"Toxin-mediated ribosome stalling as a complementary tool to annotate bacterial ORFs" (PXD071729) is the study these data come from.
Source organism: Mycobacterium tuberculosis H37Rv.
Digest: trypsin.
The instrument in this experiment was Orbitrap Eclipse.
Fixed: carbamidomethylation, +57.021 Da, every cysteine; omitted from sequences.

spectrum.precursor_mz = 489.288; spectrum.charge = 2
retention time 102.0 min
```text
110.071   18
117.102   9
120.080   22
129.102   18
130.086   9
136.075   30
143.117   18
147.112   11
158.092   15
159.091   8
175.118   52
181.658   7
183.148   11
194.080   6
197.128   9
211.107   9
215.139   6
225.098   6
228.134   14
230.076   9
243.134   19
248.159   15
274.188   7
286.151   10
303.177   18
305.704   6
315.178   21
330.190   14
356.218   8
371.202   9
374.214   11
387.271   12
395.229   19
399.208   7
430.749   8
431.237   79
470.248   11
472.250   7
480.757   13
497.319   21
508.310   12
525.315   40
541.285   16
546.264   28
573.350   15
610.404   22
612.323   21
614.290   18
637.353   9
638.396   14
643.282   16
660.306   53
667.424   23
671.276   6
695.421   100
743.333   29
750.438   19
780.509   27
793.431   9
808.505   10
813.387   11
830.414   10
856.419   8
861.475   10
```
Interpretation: VQLEIFTK (prob. 99%)
Molecular formula: C46H76N10O13
Matched intensity: 23%
Bonds covered: 6 of 7
Source protein: UPF0336 protein Rv0504c (Rv0504c, P9WFK3)
Neutral mass: 976.561 Da
Peak labels:
120.08 → immonium F
129.10 → y1-18
130.09 → y1-17
147.11 → y1
211.11 → b2-17
228.13 → b2
248.16 → y2
356.22 → int. LEI
395.23 → y3
430.75 → y7-18(2+)
431.24 → y7-17(2+)
508.31 → y4
637.35 → y5
750.44 → y6
861.48 → y7-17
Probably co-isolated: TGRPLIGINDGAGAR, charge 3, m/z 489.94; its peaks: y1 175.12, y3 303.18, b3 315.18, y4 374.21, b5 525.32, y6 546.26, b6 638.40, y7 660.31, b7 695.42, b8 808.51, y9 830.41